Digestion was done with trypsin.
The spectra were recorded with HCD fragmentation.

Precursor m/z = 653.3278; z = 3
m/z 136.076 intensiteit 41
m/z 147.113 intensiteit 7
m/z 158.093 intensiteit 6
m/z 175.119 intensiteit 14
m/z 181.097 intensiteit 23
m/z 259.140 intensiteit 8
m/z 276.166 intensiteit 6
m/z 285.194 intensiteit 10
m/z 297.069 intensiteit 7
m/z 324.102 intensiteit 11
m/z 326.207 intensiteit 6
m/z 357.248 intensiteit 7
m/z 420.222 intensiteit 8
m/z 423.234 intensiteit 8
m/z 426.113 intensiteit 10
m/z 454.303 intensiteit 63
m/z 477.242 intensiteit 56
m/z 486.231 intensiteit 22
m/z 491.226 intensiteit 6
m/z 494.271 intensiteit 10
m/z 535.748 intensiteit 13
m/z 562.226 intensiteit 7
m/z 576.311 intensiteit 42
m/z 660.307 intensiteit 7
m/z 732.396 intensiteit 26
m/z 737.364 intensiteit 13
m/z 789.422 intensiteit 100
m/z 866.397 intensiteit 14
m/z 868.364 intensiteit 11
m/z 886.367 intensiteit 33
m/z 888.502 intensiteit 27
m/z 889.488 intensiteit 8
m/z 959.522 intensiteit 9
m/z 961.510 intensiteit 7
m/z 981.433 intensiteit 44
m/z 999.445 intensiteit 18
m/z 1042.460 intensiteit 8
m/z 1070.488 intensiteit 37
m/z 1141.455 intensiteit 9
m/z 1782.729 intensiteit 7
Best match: TSNTHGSGSGIAVGGVVGGSTR
Conf.: highly likely, 90%
Modified residues: none
Molecular formula: C78H132N28O31
Monoisotopic mass: 1956.9613 Da
Mass error: +0.1 ppm
Share of listed intensity explained: 57%
Observed mass: 1956.962 Da
Residues the ladder does not order: T1-G10, G15-V16, G19-S20
Peak assignments: 175.119 (y1+) | 276.166 (y2+) | 420.222 (y4+) | 477.242 (y5+) | 576.311 (y6+) | 732.396 (y8+) | 789.422 (y9+) | 959.522 (y11+) | 886.367 (b10+) | 999.445 (b11+) | 1070.488 (b12+) | 535.748 (b12++) | 158.093 (y1-NH3+) | 259.140 (y2-NH3+) | 868.364 (b10-H2O+) | 981.433 (b11-H2O+) | 491.226 (b11-H2O++)